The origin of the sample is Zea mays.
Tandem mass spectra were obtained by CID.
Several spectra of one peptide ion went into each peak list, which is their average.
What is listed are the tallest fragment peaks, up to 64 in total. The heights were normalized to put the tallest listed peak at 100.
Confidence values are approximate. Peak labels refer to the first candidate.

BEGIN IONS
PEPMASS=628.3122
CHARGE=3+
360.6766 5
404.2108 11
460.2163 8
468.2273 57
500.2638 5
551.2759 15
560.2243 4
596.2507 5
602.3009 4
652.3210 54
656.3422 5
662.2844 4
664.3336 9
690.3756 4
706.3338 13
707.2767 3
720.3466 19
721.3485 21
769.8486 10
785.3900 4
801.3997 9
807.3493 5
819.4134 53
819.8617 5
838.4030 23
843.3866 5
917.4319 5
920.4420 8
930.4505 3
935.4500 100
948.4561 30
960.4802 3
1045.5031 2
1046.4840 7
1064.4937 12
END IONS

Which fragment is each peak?
404.2108  y3 +EQK
551.2759  y4 +F
652.3210  y5 +T
838.4030  y6 +W
935.4500  y7 +P
468.2273  y7 2+
1064.4937  y8 +E
500.2638  b4
720.3466  b6 +YG
360.6766  b6 2+
819.4134  b7 +V
948.4561  b8 +E
1045.5031  b9 +P
917.4319  y7-H2O
1046.4840  y8-H2O
801.3997  b7-H2O
930.4505  b8-H2O

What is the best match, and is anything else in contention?
LKEEYGVEPWTFEQK, confident

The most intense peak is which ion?
For m/z 935.4500, the assignment is y7: the last 7 residues (PWTFEQK), charge 1+.

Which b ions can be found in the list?
b4, b6, b7, b8 and b9.